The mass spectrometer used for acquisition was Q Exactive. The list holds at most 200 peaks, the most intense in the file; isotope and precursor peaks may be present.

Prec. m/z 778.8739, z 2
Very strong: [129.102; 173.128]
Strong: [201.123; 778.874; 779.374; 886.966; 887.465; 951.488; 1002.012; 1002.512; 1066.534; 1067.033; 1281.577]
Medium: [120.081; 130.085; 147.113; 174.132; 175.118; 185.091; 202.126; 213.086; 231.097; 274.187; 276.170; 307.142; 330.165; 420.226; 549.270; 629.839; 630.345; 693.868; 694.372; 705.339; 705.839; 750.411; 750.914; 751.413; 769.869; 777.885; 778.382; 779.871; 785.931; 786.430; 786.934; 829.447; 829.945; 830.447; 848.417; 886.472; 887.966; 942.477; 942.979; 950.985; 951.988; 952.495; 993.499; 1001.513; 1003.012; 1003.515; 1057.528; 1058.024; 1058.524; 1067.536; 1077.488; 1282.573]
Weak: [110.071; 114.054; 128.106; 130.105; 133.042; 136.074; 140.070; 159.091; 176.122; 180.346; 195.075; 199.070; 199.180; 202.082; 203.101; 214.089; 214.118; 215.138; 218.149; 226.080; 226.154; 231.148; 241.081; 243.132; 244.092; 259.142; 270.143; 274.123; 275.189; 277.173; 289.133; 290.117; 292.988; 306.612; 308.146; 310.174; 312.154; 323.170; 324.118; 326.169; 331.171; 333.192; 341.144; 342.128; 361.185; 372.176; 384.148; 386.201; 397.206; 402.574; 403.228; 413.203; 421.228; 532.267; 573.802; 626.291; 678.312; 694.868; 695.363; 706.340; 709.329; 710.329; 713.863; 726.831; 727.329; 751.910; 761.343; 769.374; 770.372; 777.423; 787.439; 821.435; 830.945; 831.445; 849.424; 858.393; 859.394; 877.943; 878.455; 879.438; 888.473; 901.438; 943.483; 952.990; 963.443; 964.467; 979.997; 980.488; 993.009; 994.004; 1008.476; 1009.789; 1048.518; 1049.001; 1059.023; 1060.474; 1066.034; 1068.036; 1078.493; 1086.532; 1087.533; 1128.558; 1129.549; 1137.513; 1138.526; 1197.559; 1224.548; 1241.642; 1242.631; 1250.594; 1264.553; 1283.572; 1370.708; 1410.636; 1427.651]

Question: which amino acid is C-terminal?
Lysine (K)

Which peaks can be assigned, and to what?
147.113 -> y1, 307.142 -> y2, 420.226 -> y3, 549.270 -> y4, 678.312 -> y5, 848.417 -> y7, 963.443 -> y8, 1077.488 -> y9, 1224.548 -> y10, 1281.577 -> y11, 705.339 -> y12++, 276.170 -> b2, 333.192 -> b3, 709.329 -> b6, 879.438 -> b8, 1008.476 -> b9, 1137.513 -> b10, 1250.594 -> b11, 1410.636 -> b12, 129.102 -> y1-H2O, 130.085 -> y1-NH3, 289.133 -> y2-H2O, 290.117 -> y2-NH3, 1264.553 -> y11-NH3, 259.142 -> b2-NH3, 980.488 -> a9, 769.869 -> prec-H2O++, 778.874 -> prec++, 120.081 -> immonium F, 133.042 -> immonium C(cam), 130.105 -> y1-H2O isotope, 277.173 -> b2 isotope, 308.146 -> y2 isotope, 421.228 -> y3 isotope, 705.839 -> y12++ isotope, 706.340 -> y12++ 2nd isotope, 710.329 -> b6 isotope, 770.372 -> prec-H2O++ isotope, 779.374 -> prec++ isotope, 779.871 -> prec++ 2nd isotope, 849.424 -> y7 isotope, 1078.493 -> y9 isotope, 1138.526 -> b10 isotope, 1282.573 -> y11 isotope, 1283.572 -> y11 2nd isotope

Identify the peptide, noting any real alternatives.
1) FKGFNDGLEELC[Carbamidomethyl]K | very strong, 99%

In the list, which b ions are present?
b2, b3, b6, b8, b9, b10, b11 and b12.